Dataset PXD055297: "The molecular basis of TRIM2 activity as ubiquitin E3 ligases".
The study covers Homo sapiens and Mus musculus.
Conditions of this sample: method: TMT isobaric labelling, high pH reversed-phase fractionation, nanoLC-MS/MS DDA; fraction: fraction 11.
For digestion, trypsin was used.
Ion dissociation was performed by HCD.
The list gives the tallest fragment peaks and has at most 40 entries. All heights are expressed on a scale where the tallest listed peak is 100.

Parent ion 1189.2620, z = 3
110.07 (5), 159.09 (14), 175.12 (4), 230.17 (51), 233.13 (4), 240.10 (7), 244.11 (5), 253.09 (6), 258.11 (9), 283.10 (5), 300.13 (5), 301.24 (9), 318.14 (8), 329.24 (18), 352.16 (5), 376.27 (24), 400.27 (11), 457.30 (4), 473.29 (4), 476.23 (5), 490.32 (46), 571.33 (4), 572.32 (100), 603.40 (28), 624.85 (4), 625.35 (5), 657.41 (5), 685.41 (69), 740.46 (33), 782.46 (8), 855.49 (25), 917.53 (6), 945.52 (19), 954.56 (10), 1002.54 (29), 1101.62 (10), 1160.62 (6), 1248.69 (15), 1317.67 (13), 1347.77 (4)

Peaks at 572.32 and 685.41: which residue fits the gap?
For a gap of 113.09, the match is leucine or isoleucine (L/I), with residue mass 113.08.

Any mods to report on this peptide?
Yes. On the peptide: a TMT 6/10/11-plex tag on the N-terminus and a TMT 6/10/11-plex tag on K27.

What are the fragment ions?
376.27 y1
490.32 y2
603.40 y3
740.46 y4
855.49 y5
954.56 y6
1101.62 y7
1248.69 y8
624.85 y8(2+)
329.24 b1
400.27 b2
457.30 b3
572.32 b4
685.41 b5
782.46 b6
945.52 b7
1002.54 b8
1317.67 b10
473.29 y2-NH3
301.24 a1
657.41 a5
917.53 a7
240.10 int EQ-H2O
244.11 int GW
253.09 int DH
258.11 int EQ
300.13 int NGQ
318.14 int PYG
352.16 int VDH
110.07 immonium H
159.09 immonium W
230.17 tag ion
625.35 y8(2+) M+1

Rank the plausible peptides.
1. [+229.1629]-VAGDLPYGWEQETDENGQVFFVDHINK[+229.1629] (0.99)

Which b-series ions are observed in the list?
b1, b2, b3, b4, b5, b6, b7, b8 and b10.

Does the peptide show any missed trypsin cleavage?
No.

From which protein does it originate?
WW domain-containing oxidoreductase (WWOX, Q9NZC7, Homo sapiens), residues 55 to 81; the same sequence is also encoded elsewhere (other genes: 1).

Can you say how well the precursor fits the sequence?
A theoretical m/z of 1189.2595 puts the error at +2.1 ppm.